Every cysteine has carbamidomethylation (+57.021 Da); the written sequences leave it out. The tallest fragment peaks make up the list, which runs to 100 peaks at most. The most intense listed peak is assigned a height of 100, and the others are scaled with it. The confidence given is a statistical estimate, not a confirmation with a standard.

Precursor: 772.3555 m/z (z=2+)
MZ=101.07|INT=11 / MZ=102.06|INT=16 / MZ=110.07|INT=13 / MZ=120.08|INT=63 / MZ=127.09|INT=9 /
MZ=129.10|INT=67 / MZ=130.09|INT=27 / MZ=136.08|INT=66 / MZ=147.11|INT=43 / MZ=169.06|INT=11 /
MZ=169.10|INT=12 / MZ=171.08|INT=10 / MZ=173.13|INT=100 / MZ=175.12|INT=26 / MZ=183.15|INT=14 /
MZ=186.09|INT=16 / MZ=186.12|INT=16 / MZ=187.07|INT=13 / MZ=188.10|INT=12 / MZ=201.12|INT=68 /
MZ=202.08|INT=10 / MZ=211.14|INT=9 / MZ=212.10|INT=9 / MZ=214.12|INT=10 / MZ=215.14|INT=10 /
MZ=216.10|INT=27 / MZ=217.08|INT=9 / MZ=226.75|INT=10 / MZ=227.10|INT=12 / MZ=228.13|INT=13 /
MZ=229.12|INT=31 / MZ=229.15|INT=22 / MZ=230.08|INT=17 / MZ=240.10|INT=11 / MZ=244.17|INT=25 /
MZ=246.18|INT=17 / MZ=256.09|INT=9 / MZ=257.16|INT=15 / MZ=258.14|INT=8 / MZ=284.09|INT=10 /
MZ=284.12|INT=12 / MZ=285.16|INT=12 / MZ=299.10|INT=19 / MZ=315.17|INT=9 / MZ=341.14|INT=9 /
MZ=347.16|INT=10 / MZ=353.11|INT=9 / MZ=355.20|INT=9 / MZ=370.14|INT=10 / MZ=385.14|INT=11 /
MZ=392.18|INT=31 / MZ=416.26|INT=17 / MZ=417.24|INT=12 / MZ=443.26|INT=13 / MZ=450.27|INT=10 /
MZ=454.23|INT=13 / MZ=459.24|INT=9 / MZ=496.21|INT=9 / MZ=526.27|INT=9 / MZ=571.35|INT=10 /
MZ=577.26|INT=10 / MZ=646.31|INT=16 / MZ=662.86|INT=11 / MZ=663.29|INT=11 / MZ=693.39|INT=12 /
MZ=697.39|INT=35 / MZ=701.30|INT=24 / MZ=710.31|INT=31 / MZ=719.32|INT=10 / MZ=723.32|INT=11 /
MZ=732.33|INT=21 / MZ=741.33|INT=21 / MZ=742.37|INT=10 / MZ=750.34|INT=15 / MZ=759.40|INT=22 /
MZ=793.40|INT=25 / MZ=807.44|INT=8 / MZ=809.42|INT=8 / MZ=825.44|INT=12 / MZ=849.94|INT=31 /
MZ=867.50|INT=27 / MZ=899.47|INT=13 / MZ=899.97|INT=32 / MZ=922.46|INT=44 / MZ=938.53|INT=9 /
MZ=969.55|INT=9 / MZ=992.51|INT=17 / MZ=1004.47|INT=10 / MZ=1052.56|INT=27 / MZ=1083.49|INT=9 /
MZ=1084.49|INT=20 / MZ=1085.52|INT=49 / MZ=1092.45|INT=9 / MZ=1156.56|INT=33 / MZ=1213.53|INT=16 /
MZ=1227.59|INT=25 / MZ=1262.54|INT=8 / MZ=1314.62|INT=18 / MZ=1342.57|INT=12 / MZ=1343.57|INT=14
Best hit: NDSAAYYLNDLER
Posterior probability: 0.99
Runners-up: none close
Monoisotopic mass: 1542.6951 Da; Error: +0.9 ppm; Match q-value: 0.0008; From protein: Guanine nucleotide-binding protein G(i) subunit alpha-2 (GNAI2, P04899); Protein positions: 150-162; Organism: Homo sapiens; Measured neutral mass: 1542.696 Da; Cleavage: one end was not made by the enzyme
Assigned peaks:
- y1, 175.12
- y3, 417.24
- y5, 646.31
- y6, 759.40
- y7, 922.46
- y8, 1085.52
- y9, 1156.56
- y10, 1227.59
- y11, 1314.62
- b2, 230.08
- y6-NH3, 742.37
- b3-H2O, 299.10
- b4-H2O, 370.14
- a2, 202.08
- E immonium, 102.06
- Y immonium, 136.08

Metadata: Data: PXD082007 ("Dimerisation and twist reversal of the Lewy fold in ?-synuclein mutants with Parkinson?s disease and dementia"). Source organism: Homo sapiens. Protease for the digest: trypsin. Fragmentation mode: HCD.